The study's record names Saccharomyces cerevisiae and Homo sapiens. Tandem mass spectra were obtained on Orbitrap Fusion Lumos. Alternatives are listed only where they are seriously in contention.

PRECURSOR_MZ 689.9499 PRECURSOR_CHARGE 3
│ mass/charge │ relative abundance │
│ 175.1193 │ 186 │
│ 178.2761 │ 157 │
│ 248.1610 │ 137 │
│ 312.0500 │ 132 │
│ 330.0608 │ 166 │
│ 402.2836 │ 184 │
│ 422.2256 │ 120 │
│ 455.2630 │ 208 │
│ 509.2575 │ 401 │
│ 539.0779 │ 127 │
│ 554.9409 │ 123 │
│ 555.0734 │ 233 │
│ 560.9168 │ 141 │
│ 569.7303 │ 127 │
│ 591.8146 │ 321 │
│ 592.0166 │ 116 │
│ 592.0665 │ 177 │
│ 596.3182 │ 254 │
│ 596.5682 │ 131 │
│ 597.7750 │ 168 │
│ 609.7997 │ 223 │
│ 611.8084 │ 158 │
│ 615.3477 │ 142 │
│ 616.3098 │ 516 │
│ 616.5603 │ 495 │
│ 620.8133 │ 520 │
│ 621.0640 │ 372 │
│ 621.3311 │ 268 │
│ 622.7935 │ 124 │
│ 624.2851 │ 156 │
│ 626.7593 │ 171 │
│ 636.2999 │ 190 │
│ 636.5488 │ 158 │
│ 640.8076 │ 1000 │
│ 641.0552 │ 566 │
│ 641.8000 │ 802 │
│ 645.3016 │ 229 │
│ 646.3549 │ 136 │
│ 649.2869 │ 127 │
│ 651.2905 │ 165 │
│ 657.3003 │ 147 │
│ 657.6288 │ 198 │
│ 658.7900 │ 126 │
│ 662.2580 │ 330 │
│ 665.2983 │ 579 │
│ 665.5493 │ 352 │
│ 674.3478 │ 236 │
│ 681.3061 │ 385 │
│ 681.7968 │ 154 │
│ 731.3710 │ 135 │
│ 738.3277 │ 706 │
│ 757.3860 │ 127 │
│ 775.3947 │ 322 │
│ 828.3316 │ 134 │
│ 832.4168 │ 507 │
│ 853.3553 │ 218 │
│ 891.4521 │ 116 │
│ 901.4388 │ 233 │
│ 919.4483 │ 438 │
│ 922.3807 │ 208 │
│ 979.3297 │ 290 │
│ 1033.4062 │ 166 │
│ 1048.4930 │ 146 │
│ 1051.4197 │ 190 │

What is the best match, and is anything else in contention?
SSLRETTGSES(ph)DGGDSSSTK 0.98

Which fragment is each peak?
248.1610 → y2
422.2256 → y4
509.2575 → y5
569.7303 → y12-98^2
624.2851 → y6
646.3549 → a6
674.3478 → b6
681.3061 → y7
738.3277 → y8
757.3860 → b7-18
775.3947 → b7
832.4168 → b8
853.3553 → y9
891.4521 → a9
901.4388 → b9-18
919.4483 → b9
922.3807 → y10-98
1048.4930 → b10
1051.4197 → y11-98